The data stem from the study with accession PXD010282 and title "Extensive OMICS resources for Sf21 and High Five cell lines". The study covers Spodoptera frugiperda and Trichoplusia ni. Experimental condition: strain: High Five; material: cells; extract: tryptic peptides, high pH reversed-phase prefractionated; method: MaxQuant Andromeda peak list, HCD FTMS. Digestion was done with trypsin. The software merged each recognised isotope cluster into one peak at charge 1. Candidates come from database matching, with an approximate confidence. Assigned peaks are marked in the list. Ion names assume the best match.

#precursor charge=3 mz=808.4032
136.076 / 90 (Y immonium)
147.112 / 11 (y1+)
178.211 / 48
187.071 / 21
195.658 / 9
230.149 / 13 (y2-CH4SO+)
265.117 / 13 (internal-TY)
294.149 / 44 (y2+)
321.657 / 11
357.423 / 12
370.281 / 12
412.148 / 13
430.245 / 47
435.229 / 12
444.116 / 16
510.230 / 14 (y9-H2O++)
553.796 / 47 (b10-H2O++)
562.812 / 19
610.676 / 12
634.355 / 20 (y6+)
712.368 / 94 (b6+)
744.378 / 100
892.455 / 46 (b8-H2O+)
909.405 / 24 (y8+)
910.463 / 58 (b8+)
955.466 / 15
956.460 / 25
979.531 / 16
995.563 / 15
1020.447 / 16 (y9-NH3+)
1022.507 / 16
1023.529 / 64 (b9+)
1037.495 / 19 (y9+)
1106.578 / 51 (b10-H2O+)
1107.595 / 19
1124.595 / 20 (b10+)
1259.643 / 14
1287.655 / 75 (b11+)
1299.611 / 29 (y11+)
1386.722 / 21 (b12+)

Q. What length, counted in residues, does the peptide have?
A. It has 21 residues.

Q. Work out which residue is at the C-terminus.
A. Lysine (K).

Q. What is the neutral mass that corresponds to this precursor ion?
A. A neutral mass of 2422.188 Da follows from (m/z − 1.00728) × 3.

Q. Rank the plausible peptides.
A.
  RVPETEPTITYVQC[+57.0215]DGLAVM[+15.9949]K 99%

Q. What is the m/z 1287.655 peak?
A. m/z 1287.655 corresponds to b11+, i.e. the first 11 residues (RVPETEPTITY), charge 1+.

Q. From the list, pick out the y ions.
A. y1, y2, y6, y8, y9 and y11.

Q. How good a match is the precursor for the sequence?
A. Referenced to the computed m/z of 808.4030, the error is +0.2 ppm.

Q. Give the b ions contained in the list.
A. b6, b8, b9, b10, b11 and b12.